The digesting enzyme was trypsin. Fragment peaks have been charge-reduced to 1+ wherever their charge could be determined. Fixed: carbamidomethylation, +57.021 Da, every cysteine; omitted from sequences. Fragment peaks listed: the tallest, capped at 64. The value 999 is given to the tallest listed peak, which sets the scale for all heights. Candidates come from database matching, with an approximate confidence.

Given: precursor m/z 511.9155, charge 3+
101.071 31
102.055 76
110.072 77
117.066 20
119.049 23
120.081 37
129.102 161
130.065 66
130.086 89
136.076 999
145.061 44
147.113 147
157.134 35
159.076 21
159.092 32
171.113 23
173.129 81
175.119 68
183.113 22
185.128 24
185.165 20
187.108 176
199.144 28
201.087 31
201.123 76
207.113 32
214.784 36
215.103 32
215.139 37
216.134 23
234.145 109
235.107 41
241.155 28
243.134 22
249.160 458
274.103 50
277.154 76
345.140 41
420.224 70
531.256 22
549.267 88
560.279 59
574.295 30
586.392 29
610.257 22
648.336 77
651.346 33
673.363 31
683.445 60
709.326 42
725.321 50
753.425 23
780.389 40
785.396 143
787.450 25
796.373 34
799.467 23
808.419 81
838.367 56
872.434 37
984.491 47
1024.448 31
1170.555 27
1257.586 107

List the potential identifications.
YLSGEAQHVEWSK
Match confidence: 99%

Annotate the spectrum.
y1 = 147.11, y2 = 234.15, y3 = 420.22, y4 = 549.27, y5 = 648.34, y6 = 785.40, y8 = 984.49, y10 = 1170.56, y11 = 1257.59, b2 = 277.15, y1-H2O = 129.10, y1-NH3 = 130.09, y2-H2O = 216.13, y4-H2O = 531.26, a2 = 249.16, SG-CO internal = 117.07, SG internal = 145.06, LS-CO internal = 173.13, LS-H2O internal = 183.11, EA internal = 201.09, LS internal = 201.12, SGE internal = 274.10, SGEA internal = 345.14, imm. Q = 101.07, imm. E = 102.06, imm. H = 110.07, imm. Y = 136.08, imm. W = 159.09

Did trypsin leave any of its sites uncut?
None present.